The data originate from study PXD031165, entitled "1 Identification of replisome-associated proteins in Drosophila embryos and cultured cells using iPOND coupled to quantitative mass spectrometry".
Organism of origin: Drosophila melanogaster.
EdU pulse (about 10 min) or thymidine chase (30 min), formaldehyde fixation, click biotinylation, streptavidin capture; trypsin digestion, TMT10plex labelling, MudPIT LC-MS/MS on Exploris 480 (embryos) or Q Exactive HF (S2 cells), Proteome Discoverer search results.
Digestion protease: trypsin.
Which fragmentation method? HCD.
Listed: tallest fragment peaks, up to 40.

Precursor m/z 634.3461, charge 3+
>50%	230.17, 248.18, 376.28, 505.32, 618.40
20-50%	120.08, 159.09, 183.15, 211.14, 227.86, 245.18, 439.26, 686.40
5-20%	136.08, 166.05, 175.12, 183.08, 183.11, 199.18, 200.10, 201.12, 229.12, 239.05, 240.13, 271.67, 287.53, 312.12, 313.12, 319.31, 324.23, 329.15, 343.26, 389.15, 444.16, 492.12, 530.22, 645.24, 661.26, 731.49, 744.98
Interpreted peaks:
376.28: y1
505.32: y2
618.40: y3
731.49: y4
200.10: b2
329.15: b3
530.22: b5
661.26: b6
183.08: b2-17
312.12: b3-17
183.15: int PL-28
201.12: int LD-28
211.14: int PL
229.12: int LD
324.23: int PLL
439.26: int PLLD
230.17: tag ion
Rank 1: AQESNMPLLDAILEK(+229.16), confident
Mods: a TMT 6/10/11-plex tag on K15 | Molecular formula: C80[13C]4H142N19[15N]O27S | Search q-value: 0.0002 | Measured neutral mass: 1900.016 Da